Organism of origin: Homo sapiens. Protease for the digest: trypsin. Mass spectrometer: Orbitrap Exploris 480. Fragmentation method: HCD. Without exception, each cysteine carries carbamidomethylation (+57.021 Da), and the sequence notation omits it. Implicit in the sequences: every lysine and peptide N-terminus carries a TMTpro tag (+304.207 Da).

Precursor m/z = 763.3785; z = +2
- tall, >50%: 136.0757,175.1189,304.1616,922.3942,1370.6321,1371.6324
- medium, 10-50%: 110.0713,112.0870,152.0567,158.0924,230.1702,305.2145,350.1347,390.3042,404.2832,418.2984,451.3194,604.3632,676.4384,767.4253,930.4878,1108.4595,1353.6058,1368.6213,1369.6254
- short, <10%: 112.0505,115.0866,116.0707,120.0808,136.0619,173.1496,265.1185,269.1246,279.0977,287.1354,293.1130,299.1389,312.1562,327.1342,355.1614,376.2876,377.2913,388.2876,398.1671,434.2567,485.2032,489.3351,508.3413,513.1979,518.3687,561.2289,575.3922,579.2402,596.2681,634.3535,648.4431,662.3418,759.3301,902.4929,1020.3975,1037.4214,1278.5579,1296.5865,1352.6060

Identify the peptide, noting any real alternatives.
1. IADYYYEER | very strong

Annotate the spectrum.
112.0870 -> R-NH3 immonium | 136.0757 -> Y immonium | 158.0924 -> y1-NH3+ | 175.1189 -> y1+ | 265.1185 -> int YE-CO | 279.0977 -> int DY | 287.1354 -> y2-NH3+ | 293.1130 -> int YE | 299.1389 -> int YY-CO | 304.1616 -> y2+ | 305.2145 -> cleaved tag | 327.1342 -> int YY | 350.1347 -> int ADY | 390.3042 -> a1+ | 418.2984 -> b1+ | 489.3351 -> b2+ | 513.1979 -> int ADYY | 579.2402 -> y4-NH3+ | 596.2681 -> y4+ | 604.3632 -> b3+ | 759.3301 -> y5+ | 767.4253 -> b4+ | 902.4929 -> a5+ | 922.3942 -> y6+ | 930.4878 -> b5+ | 1020.3975 -> y7-NH3+ | 1037.4214 -> y7+ | 1108.4595 -> y8+

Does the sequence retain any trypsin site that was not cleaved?
There are none.

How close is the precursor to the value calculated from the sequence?
Error in ppm: +0.2 (calculated m/z 763.3783).

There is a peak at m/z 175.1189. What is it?
m/z: 175.1189 | Ion: y1+ | Description: the last residue (R), charge 1+

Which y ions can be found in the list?
y1, y2, y4, y5, y6, y7 and y8.